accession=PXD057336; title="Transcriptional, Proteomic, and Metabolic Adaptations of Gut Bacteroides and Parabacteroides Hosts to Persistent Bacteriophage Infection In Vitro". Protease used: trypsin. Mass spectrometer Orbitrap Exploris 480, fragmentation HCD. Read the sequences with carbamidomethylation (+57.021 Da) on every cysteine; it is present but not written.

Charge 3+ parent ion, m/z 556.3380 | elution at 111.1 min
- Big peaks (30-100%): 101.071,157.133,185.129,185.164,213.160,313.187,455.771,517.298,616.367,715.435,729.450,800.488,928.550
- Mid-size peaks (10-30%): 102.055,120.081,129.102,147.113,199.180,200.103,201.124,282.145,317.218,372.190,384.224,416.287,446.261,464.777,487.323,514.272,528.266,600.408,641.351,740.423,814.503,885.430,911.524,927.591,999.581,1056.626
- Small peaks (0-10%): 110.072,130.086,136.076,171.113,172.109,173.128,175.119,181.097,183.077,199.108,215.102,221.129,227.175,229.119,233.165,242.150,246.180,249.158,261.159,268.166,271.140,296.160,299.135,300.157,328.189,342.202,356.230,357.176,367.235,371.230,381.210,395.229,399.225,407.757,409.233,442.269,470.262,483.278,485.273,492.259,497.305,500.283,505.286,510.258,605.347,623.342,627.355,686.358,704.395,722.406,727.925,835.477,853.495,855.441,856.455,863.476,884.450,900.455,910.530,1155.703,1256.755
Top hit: VIPTTVEIVDIAGLVK
How sure: favoured, 80%
Competing matches: IVPTTVEIVDIAGLVK (outside chance, 10%)
The fragments do not clearly separate these candidates.
Measured neutral mass: 1665.992 Da
Annotated peaks under the best match:
* 102.055 = imm. E
* 129.102 = y1-H2O
* 130.086 = y1-NH3
* 147.113 = y1
* 185.164 = a2
* 213.160 = b2
* 242.150 = internal IAG
* 246.180 = y2
* 282.145 = internal PTT-H2O
* 300.157 = internal PTT
* 328.189 = internal IVD
* 342.202 = internal VEI
* 357.176 = internal DIAG
* 399.225 = internal PTTV
* 407.757 = y8++
* 416.287 = y4
* 487.323 = y5
* 528.266 = internal PTTVE
* 600.408 = y6
* 641.351 = internal PTTVEI
* 715.435 = y7
* 722.406 = b7-H2O
* 727.925 = y14++
* 740.423 = b7
* 814.503 = y8
* 835.477 = b8-H2O
* 853.495 = b8
* 927.591 = y9
* 1056.626 = y10
* 1155.703 = y11
* 1256.755 = y12